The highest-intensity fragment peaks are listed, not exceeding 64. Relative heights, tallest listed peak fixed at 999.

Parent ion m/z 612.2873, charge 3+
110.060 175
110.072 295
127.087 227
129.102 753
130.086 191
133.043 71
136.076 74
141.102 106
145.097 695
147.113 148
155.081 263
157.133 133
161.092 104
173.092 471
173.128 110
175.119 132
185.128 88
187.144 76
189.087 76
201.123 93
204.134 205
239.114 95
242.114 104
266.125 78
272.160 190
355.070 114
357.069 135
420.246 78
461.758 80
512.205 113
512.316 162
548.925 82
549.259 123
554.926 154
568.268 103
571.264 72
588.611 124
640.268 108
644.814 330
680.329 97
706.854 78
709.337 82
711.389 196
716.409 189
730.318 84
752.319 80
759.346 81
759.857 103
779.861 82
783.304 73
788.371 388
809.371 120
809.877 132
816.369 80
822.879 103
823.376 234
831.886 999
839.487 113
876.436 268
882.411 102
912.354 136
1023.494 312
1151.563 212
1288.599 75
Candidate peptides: {"ATSGTEHQFC[+57.0215]GGRLE[+57.0215]K": "likely, 70%"}
Observed mass: 1833.840 Da
Peak labels: H immonium at 110.072 | y_1-H2O+ at 129.102 | y_1-NH3+ at 130.086 | C(cam) immonium at 133.043 | a_2+ at 145.097 | y_1+ at 147.113 | b_2-H2O+ at 155.081 | TS-CO internal at 161.092 | b_2+ at 173.092 | TS internal at 189.087 | b_3-H2O+ at 242.114 | HQ internal at 266.125 | y_14+++ at 554.926 | y_15+++ at 588.611 | y_10++ at 644.814 | y_11++ at 709.337 | y_6+ at 716.409 | y_12++ at 759.857 | y_13-NH3++ at 779.861 | y_13++ at 788.371 | y_14-H2O++ at 822.879 | y_14-NH3++ at 823.376 | y_14++ at 831.886 | y_7+ at 876.436 | y_15++ at 882.411 | y_9+ at 1151.563

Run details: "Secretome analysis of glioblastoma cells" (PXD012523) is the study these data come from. The sample material stems from Homo sapiens. The study asks which proteins glioblastoma cells secrete under hypoxia in a PERK-dependent way. Conditioned serum-free media from LN308 cells were collected after 72 h under hypoxia or normoxia, with or without the PERK inhibitor GSK2606414, and analysed by label-free shotgun proteomics. Recorded for this sample: strain: LN308 glioblastoma cell line; material: conditioned medium (secretome); medium: serum-free DMEM; extract: ethanol-precipitated proteins, tryptic digest. Proteins were proteolysed with trypsin. The instrument was Q Exactive, and the fragmentation method was HCD.